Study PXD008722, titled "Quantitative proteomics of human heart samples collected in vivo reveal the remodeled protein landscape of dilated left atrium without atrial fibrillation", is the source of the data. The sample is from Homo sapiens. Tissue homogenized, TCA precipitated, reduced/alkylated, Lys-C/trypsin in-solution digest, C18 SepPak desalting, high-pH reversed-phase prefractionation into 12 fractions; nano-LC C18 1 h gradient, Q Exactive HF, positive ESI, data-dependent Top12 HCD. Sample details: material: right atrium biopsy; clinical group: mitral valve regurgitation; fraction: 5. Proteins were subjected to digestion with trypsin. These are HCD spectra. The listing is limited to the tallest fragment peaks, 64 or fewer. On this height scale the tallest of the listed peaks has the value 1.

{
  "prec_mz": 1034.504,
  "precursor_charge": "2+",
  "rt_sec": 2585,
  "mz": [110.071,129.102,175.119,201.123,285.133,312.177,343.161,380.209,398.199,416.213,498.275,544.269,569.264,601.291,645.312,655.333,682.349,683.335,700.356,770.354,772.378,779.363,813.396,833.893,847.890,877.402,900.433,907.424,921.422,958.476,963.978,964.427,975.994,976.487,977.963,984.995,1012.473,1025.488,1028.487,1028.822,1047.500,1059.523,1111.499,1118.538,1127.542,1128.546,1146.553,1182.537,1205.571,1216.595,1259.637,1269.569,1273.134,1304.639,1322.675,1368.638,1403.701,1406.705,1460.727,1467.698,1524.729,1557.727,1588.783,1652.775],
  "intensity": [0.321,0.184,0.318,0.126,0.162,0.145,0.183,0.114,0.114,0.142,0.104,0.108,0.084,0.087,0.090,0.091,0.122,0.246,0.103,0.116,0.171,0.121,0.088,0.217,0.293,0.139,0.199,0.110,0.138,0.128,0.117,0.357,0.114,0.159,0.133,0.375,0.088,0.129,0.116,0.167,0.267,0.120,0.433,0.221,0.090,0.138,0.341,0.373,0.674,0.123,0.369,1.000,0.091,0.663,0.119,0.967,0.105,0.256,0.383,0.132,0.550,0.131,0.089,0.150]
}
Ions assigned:
y1 175.119
y2 312.177
y4 498.275
y5 645.312
y7 877.402
y8 964.427
y9 1111.499
y10 1182.537
y11 1269.569
y12 1368.638
y13 1467.698
y14 1524.729
y15 1652.775
y18(2+) 977.963
b2 201.123
b4 416.213
b5 544.269
b6 601.291
b7 700.356
y7-CH4SO 813.396
y8-CH4SO 900.433
y9-CH4SO 1047.500
y10-CH4SO 1118.538
y11-CH4SO 1205.571
y12-CH4SO 1304.639
y13-CH4SO 1403.701
y14-CH4SO 1460.727
y15-CH4SO 1588.783
b4-H2O 398.199
b7-H2O 682.349
b7-NH3 683.335
prec-H2O(2+) 1025.488
imm. H 110.071
ID: LSNTQGVVSAFSTMM(ox)SVHR - 0.95
Modified residues: oxidation on M15 | Elemental formula: C86H142N26O29S2 | Monoisotopic mass: 2066.9877 Da | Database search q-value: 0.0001 | From protein: ATP synthase peripheral stalk subunit OSCP, mitochondrial (ATP5PO, P48047) | Species: Homo sapiens | Order not shown by the fragments: N3-T4, T13-M14, S16-V17